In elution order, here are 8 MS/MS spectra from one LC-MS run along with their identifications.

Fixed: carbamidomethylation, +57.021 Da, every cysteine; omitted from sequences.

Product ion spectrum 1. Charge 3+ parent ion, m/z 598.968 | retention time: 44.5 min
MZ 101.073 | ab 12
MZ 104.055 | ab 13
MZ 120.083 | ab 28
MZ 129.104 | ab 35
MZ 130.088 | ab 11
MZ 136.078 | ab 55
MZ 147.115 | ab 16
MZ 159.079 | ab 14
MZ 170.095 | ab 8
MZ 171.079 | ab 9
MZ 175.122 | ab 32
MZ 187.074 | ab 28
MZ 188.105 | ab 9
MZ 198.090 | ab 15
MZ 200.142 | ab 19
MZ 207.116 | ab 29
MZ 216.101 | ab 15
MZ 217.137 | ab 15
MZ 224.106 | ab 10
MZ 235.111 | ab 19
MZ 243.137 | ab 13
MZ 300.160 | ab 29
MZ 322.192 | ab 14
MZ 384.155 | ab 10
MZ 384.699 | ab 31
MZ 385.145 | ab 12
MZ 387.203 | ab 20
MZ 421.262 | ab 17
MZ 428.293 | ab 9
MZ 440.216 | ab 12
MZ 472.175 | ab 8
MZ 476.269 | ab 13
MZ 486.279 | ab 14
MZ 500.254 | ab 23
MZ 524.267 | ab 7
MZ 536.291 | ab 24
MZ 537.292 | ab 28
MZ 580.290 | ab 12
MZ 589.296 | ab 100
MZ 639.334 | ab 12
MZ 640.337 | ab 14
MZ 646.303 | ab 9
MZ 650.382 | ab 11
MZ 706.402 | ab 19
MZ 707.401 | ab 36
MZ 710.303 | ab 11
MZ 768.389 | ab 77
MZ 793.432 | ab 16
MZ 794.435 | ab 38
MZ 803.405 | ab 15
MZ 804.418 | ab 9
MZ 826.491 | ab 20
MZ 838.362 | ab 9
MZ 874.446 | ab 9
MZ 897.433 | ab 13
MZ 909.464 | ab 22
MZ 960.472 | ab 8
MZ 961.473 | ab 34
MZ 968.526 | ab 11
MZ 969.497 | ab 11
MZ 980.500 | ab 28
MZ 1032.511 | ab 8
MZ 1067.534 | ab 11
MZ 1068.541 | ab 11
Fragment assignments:
- 175.122: y1
- 710.303: y5
- 838.362: y6
- 826.491: b8
- 1068.541: b10-NH3
- 104.055: imm(M)
Possible identities: {"ISRPSLTAMQDSWM[+15.9949]R": 0.85, "ISRPSLTAM[+15.9949]QDSWMR": 0.05}
The site of the modification is ambiguous.
Formula: C75H123N23O24S2; Calculated mass: 1793.8553 Da; Share of listed intensity explained: 8%; Protein match: ABC transporter permease (oppC, A0A1D2KNP5); Residues: 27-41; Taxon: Brochothrix thermosphacta

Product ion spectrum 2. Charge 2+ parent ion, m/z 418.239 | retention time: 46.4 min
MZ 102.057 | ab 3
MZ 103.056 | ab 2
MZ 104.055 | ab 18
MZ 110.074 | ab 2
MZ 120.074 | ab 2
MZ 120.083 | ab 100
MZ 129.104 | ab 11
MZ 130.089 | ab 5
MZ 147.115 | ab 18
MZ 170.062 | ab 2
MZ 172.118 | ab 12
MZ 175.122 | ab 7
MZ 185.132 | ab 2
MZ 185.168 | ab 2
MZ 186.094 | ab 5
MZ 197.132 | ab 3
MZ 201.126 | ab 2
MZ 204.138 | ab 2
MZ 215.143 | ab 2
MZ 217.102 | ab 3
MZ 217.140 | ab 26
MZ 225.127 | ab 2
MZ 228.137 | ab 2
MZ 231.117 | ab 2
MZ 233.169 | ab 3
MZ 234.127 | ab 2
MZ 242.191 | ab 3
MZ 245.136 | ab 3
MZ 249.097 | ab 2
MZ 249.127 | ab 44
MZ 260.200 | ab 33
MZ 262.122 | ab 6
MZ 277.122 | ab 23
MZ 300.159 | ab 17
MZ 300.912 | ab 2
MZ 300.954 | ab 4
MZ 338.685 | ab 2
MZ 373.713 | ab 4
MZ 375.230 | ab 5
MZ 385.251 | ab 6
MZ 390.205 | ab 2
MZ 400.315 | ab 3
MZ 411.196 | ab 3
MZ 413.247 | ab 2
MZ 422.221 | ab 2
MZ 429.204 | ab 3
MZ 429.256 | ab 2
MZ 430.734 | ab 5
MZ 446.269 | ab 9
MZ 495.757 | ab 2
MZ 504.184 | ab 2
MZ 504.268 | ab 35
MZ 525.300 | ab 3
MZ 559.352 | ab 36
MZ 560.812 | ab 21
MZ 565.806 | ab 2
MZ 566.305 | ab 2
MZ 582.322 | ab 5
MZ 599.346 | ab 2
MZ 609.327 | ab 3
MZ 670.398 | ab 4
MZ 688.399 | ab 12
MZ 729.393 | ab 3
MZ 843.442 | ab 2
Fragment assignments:
- 147.115: y1
- 260.200: y2
- 375.230: y3
- 446.269: y4
- 559.352: y5
- 688.399: y6
- 277.122: b2
- 390.205: b3
- 129.104: y1-H2O
- 130.089: y1-NH3
- 242.191: y2-H2O
- 249.127: a2
- 185.132: int(LA)
- 300.159: int(LAD)
- 413.247: int(LADI)
- 429.204: int(ELAD)
- 102.057: imm(E)
- 120.083: imm(F)
Possible identities: {"FELADIK": 0.99}
Formula: C39H62N8O12; Calculated mass: 834.4487 Da; Share of listed intensity explained: 59%

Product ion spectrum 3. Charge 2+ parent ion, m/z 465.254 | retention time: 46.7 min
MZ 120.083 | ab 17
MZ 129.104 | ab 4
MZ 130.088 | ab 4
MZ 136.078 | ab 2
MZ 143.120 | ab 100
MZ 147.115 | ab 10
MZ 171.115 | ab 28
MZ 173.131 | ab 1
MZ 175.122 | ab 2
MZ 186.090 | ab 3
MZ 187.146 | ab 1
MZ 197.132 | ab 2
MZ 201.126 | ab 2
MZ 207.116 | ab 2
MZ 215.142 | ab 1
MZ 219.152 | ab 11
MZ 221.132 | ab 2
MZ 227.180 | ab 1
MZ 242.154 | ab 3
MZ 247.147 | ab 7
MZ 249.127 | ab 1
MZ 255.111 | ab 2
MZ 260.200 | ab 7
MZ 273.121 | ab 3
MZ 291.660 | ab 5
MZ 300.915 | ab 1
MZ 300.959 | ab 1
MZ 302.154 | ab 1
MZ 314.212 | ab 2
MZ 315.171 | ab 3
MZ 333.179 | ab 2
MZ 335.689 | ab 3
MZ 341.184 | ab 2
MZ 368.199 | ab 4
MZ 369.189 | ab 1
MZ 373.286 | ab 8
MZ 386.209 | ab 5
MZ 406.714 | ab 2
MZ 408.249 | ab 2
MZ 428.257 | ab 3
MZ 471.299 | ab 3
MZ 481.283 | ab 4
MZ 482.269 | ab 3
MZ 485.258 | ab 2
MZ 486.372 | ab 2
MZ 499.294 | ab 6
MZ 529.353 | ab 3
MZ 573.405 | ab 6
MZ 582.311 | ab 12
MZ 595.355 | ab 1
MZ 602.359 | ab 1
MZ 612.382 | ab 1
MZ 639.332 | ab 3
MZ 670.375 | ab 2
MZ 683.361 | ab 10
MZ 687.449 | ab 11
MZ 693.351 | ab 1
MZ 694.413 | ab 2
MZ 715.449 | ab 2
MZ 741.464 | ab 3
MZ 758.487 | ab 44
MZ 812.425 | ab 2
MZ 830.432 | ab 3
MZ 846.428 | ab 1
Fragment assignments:
- 175.122: y1
- 485.258: y3
- 582.311: y4
- 291.660: y4 2+
- 683.361: y5
- 830.432: y6
- 247.147: b2
- 333.179: y5-H2O 2+
- 812.425: y6-H2O
- 406.714: y6-H2O 2+
- 219.152: a2
- 120.083: imm(F)
- 136.078: imm(Y)
Possible identities: {"VFTPYFR": 0.99}
Formula: C47H64N10O10; Calculated mass: 928.4807 Da; Share of listed intensity explained: 20%
Probably mixed in: GIANSILIK, 2+, precursor 464.80. Ions: y1 147.115, b2 171.115, b3 242.154, y2 260.200, y3 373.286, y4 486.372, y5 573.405, y6 687.449, y7 758.487

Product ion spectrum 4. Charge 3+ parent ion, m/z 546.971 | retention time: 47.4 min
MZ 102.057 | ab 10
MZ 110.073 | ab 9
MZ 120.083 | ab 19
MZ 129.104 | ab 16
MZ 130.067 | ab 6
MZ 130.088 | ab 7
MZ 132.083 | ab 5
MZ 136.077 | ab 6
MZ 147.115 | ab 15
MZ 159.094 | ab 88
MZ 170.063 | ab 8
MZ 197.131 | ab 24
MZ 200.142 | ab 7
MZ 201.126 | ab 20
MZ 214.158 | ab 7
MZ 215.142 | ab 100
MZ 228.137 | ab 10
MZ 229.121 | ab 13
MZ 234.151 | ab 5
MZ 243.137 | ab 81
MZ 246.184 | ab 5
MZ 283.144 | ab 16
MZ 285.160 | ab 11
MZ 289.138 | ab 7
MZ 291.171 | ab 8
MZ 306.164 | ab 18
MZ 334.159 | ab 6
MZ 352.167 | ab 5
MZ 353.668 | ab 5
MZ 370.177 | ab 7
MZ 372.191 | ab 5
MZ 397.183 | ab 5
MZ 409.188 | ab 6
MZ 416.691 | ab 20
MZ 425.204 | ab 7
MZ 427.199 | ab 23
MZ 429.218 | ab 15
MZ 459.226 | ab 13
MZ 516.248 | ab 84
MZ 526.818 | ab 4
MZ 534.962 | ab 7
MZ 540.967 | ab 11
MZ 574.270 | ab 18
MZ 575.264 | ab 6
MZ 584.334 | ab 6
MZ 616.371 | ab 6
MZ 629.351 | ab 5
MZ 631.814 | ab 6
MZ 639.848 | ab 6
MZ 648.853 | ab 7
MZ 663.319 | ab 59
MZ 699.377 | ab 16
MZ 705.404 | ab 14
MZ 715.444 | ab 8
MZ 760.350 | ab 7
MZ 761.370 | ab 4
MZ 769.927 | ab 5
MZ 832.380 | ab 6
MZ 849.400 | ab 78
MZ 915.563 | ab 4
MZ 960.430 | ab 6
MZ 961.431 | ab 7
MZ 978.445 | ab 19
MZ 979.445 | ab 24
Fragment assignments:
- 147.115: y1
- 246.184: y2
- 616.371: y5
- 715.444: y6
- 915.563: y8
- 526.818: y9 2+
- 584.334: y10 2+
- 648.853: y11 2+
- 699.377: y12 2+
- 129.104: y1-H2O
- 130.088: y1-NH3
- 639.848: y11-H2O 2+
- 353.668: b6-H2O 2+
- 397.183: b7-H2O 2+
- 631.814: b11-H2O 2+
- 214.158: a2
- 540.967: parent-H2O 3+
- 102.057: imm(E)
- 110.073: imm(H)
Possible identities: {"QITEDHSLVQELVK": 0.90}
Formula: C71H119N19O25; Calculated mass: 1637.8625 Da; Share of listed intensity explained: 15%; Protein match: Serine/threonine phosphatase stp (prpC, A0A1D2L429); Residues: 134-147; Taxon: Brochothrix thermosphacta

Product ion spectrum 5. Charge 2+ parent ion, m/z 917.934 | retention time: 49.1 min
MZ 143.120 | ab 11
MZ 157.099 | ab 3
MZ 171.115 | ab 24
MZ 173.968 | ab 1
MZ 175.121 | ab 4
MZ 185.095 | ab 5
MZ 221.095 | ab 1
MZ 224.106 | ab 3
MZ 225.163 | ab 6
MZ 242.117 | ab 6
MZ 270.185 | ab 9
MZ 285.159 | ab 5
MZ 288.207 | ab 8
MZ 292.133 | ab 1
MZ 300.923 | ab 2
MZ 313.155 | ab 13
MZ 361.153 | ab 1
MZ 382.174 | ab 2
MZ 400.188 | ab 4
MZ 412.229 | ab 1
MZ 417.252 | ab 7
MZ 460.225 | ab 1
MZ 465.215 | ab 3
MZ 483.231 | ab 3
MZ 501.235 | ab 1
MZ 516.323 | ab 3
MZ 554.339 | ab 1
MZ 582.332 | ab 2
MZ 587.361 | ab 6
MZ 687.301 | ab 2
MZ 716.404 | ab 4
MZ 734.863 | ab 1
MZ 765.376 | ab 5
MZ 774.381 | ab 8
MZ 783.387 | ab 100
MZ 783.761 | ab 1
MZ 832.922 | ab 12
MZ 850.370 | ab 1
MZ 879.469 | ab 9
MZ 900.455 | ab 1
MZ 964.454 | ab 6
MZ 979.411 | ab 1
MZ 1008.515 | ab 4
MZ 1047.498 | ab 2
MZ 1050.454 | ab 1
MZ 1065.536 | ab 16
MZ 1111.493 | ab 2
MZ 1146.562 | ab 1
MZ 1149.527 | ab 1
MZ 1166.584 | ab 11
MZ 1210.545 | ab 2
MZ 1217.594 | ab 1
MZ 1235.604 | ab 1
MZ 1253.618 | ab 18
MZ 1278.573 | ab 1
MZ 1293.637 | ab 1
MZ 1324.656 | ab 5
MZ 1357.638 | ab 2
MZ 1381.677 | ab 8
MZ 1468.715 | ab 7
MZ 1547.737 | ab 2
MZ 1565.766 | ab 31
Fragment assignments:
- 175.121: y1
- 417.252: y3
- 964.454: y8
- 1111.493: y9
- 1357.638: y11
- 221.095: b2
- 292.133: b3
- 850.370: y7-NH3
- 900.455: y8-CH4SO
- 1047.498: y9-CH4SO
- 1146.562: y10-CH4SO
- 1293.637: y11-CH4SO
- 361.153: b4-H2O
- 460.225: b5-H2O
Possible identities: {"GYASVFVM[+15.9949]PDTM[+15.9949]SIER": 0.90}
Formula: C79H123N19O27S2; Calculated mass: 1833.8277 Da; Share of listed intensity explained: 8%; Protein match: Cysteine synthase (cysK, A0A2X0PVX8); Residues: 87-102; Taxon: Brochothrix thermosphacta
Probably mixed in: GIVPSGASTGEYEAVELR, 2+, precursor 917.98. Ions: b2 171.115, b3 270.185, y2 288.207, y4 516.323, b7 582.332, y5 587.361, y6 716.404, y7 879.469, y8 1008.515, y9 1065.536, y10 1166.584, y11 1253.618, y12 1324.656, y13 1381.677, y14 1468.715, b16 1547.737, y15 1565.766

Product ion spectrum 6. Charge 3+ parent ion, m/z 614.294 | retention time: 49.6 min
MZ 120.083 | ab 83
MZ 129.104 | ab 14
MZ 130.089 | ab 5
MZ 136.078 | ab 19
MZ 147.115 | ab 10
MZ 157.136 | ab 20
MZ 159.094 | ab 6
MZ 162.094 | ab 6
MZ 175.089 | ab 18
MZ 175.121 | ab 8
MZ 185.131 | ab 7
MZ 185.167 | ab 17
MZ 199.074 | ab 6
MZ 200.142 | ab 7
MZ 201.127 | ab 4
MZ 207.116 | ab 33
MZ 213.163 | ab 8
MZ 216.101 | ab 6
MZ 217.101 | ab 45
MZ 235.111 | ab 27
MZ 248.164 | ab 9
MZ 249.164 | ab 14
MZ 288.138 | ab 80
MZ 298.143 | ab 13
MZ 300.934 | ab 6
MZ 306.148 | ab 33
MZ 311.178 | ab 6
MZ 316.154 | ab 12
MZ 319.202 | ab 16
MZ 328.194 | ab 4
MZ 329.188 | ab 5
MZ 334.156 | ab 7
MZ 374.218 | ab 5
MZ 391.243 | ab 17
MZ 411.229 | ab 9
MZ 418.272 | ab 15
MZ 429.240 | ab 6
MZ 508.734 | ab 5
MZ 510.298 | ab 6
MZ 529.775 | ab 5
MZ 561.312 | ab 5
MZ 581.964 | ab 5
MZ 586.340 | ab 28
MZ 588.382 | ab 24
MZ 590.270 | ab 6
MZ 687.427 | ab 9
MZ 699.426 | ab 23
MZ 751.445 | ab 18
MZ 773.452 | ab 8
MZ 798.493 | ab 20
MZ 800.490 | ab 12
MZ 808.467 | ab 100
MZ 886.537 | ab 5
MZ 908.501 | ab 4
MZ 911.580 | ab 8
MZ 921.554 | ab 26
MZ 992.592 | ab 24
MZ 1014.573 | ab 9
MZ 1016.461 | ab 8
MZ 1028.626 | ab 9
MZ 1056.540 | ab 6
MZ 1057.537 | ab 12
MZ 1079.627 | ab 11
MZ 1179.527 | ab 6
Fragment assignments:
- 175.121: y1
- 374.218: y3
- 1016.461: y8
- 508.734: y8 2+
- 1179.527: y9
- 590.270: y9 2+
- 334.156: b2
- 120.083: imm(F)
- 136.078: imm(Y)
- 159.094: imm(W)
Possible identities: {"FWNTLYFENHDQAR": 0.90}
Formula: C85H113N23O24; Calculated mass: 1839.8329 Da; Share of listed intensity explained: 15%
Probably mixed in: FSAIGYGIVATK, 2+, precursor 613.85. Ions: y1 147.115, b2 235.111, y2 248.164, b3 306.148, y3 319.202, y4 418.272, y7 751.445, y8 808.467, b9 908.501, y9 921.554, y10 992.592

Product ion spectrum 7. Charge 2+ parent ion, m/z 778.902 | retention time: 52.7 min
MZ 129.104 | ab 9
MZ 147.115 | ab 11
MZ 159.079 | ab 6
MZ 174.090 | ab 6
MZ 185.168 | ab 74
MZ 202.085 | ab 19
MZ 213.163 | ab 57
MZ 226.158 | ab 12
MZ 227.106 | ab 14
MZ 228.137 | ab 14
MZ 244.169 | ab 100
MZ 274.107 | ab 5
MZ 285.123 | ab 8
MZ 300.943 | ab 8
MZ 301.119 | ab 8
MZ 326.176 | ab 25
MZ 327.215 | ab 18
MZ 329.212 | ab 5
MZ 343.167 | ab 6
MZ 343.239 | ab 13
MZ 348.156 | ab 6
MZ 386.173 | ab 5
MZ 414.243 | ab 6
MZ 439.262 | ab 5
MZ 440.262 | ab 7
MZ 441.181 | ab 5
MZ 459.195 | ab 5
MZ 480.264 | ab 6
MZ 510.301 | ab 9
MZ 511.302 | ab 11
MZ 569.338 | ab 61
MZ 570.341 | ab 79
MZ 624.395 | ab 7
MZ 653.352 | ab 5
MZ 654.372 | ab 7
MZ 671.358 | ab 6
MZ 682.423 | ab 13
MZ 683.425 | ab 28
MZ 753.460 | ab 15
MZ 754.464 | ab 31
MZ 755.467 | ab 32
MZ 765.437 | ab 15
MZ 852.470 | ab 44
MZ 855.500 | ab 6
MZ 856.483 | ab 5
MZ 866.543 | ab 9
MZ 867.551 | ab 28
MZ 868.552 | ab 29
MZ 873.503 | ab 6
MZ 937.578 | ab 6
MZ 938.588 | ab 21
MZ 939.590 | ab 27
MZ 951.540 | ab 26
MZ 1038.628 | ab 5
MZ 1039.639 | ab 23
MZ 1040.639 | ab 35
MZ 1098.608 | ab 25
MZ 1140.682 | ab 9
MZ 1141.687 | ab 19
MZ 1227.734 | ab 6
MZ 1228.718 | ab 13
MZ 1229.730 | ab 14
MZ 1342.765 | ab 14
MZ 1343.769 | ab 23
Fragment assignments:
- 765.437: y7
- 852.470: y8
- 951.540: y9
- 1098.608: y10
- 159.079: b2
- 274.107: b3
- 459.195: b5
- 441.181: b5-H2O
Possible identities: {"SADGQFVSGGSILYR": 0.90}
Formula: C68H105N19O23; Calculated mass: 1555.7631 Da; Share of listed intensity explained: 11%; Protein match: Large ribosomal subunit protein bL27 (rpmA, A0A1D2LZK1); Residues: 34-48; Taxon: Brochothrix thermosphacta

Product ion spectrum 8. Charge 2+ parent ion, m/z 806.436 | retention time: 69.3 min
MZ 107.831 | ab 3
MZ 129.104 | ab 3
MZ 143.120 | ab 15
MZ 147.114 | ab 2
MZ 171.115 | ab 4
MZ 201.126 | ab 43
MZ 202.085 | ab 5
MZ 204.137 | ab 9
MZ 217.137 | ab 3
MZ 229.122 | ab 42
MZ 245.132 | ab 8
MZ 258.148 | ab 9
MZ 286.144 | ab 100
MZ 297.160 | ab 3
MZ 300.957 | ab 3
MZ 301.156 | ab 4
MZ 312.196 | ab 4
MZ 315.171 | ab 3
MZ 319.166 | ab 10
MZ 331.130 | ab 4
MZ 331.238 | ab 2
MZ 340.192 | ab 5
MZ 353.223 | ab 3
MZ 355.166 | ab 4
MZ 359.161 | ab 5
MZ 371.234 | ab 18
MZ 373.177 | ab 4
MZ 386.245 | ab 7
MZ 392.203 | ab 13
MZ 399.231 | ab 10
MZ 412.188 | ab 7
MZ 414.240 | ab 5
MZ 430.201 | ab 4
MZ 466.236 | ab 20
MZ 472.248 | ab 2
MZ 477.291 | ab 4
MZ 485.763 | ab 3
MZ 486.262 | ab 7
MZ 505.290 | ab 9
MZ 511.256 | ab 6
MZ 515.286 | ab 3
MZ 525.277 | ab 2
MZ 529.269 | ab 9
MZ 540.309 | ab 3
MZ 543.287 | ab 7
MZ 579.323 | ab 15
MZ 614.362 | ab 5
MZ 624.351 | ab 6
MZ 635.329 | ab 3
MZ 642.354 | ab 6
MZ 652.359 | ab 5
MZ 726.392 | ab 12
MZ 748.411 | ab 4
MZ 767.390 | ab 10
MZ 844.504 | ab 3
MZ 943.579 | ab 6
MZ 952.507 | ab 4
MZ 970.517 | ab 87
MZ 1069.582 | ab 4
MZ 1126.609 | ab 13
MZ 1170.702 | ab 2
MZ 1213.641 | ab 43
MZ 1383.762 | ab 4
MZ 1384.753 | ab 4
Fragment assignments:
- 147.114: y1
- 204.137: y2
- 319.166: y3
- 466.236: y4
- 579.323: y5
- 726.392: y6
- 970.517: y8
- 485.763: y8 2+
- 1069.582: y9
- 1126.609: y10
- 1213.641: y11
- 1383.762: y13
- 229.122: b2
- 286.144: b3
- 399.231: b4
- 486.262: b5
- 543.287: b6
- 642.354: b7
- 129.104: y1-H2O
- 301.156: y3-H2O
- 952.507: y8-H2O
- 525.277: b6-H2O
- 201.126: a2
- 258.148: a3
- 371.234: a4
- 515.286: a6
- 614.362: a7
- 143.120: int(LG-CO)
- 171.115: int(LG)
- 217.137: int(PF-CO)
- 245.132: int(PF)
- 315.171: int(GISG)
- 392.203: int(PFF)
- 505.290: int(PFFL)
- 652.359: int(PFFLF)
- 767.390: int(PFFLFD)
Possible identities: {"DLGISGVPFFLFDGK": 0.99}
Formula: C78H114N16O21; Calculated mass: 1610.8344 Da; Share of listed intensity explained: 82%; Protein match: DsbA family oxidoreductase (BTBSAS_180002, A0A1D2L0D1); Residues: 171-185; Taxon: Brochothrix thermosphacta

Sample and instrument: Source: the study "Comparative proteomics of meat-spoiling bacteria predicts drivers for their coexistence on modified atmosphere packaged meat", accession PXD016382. Sample details: material: bacterial cells; medium: meat simulation medium; time: exponential growth phase. Digestion protease: trypsin. The mass spectrometer used was Q Exactive HF-X, with HCD as the fragmentation method.